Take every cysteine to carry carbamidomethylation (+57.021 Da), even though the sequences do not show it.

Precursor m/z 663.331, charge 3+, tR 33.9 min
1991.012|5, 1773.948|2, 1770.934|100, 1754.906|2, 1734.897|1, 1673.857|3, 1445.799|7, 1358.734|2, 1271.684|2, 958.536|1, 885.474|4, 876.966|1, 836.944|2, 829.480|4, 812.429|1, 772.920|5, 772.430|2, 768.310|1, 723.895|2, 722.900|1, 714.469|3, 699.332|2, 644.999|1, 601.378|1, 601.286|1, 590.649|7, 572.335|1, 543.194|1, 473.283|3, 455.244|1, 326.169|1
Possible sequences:
  GCPEVSSQALEDLKVQAR isolated at M+1 80%
  GCPEVSSQ[Deamidated]ALEDLKVQAR 5%
Protein match: Thrombospondin type 3 repeat-containing protein (SAMN05444388_109118, A0A1M5S404)
Protein positions: 354-371
Taxon: Flavobacterium johnsoniae
Neutral mass: 1986.971 Da (M+1 peak)
Matched peaks for the leading candidate:
y(4): 473.28
y(5): 601.38
y(6): 714.47
y(7): 829.48
y(8): 958.54
y(13)^2: 722.90
y(14)^2: 772.43
y(15)^2: 836.94
y(16)^2: 885.47
y(16)^3: 590.65
y(16)-17^2: 876.97

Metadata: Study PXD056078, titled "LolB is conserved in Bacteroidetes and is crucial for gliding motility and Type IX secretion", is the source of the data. The sample analysed here came from Flavobacterium johnsoniae. Peptides were produced with trypsin as the protease. Spectra from timsTOF Pro.